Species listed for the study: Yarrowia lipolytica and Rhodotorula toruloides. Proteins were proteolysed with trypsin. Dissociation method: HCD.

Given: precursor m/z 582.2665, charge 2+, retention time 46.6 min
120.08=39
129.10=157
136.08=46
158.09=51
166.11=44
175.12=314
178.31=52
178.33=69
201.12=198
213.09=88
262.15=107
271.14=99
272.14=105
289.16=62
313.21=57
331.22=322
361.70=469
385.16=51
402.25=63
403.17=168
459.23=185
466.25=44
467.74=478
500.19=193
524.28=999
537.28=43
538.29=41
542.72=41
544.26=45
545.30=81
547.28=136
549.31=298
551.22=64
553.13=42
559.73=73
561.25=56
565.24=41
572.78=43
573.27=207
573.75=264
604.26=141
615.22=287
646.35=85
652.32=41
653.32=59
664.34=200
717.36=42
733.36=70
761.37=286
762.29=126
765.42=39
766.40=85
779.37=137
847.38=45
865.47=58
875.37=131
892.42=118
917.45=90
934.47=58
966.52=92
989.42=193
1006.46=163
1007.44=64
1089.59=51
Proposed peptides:
#1 C[Nethylmaleimide]RDDFLNR, probability 99%
Formula: C48H74N16O16S
Calculated monoisotopic mass: 1162.5189 Da
Mass error: -0.4 ppm
Bond coverage: 6 of 7
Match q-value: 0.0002
Matched peaks:
175.12,y1
289.16,y2
402.25,y3
549.31,y4
664.34,y5
779.37,y6
385.16,b2
500.19,b3
615.22,b4
762.29,b5
875.37,b6
989.42,b7
158.09,y1-17
272.14,y2-17
917.45,y7-18
847.38,a6
573.75,prec-17(2+)
120.08,Imm-F